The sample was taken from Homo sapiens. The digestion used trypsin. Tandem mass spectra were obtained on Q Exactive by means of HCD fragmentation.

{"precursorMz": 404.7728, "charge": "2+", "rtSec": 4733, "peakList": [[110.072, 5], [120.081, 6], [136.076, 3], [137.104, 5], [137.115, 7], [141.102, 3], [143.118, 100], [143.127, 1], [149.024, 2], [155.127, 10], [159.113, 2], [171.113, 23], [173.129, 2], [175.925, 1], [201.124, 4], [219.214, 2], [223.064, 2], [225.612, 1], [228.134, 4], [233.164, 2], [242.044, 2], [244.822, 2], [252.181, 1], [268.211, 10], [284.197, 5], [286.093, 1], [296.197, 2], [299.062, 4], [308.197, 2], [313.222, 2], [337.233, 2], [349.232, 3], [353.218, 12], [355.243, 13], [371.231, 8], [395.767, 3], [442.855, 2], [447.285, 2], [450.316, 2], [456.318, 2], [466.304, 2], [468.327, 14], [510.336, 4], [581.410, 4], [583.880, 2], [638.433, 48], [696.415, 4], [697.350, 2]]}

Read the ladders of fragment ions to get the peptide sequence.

Given a precursor m/z of 404.7728 and a charge of 2+, the neutral mass equals 807.531 Da.

The y-ion series, read from the C-terminus, with a start of 19.018 (water plus a proton):
y1 155.127: +136.109 = K(+8.01)
y2 268.211: +113.084 = L/I
y3 355.243: +87.032 = S
y4 468.327: +113.084 = L/I
y5 581.410: +113.083 = L/I
y6 638.433: +57.023 = G
End of the y ladder to MH+: 170.11 = perhaps A + V, or G + L/I (order unknown)

b ladder from the N-terminus, baseline proton = 1.007:
b2 171.113: +170.106 = perhaps A + V, or G + L/I (order unknown)
b3 228.134: +57.021 = G

So far the sequence reads {170.106}GLLSLK(+8.01), with masses in place of the unread parts. Mass does not tell L from I, so L stands for either.

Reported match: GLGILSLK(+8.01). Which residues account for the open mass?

GL weighs 170.106, for the gap of 170.106.
Total: 807.531 Da calculated, 807.531 Da from the precursor.

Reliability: secure
Peak assignments:
137.115 → y1-H2O
143.118 → a2
155.127 → y1
171.113 → b2
173.129 → int(LS-CO)
201.124 → int(LS)
228.134 → b3
268.211 → y2
284.197 → int(LGI)
337.233 → y3-H2O
355.243 → y3
371.231 → int(GILS)
395.767 → prec-H2O++
450.316 → y4-H2O
468.327 → y4
581.410 → y5
638.433 → y6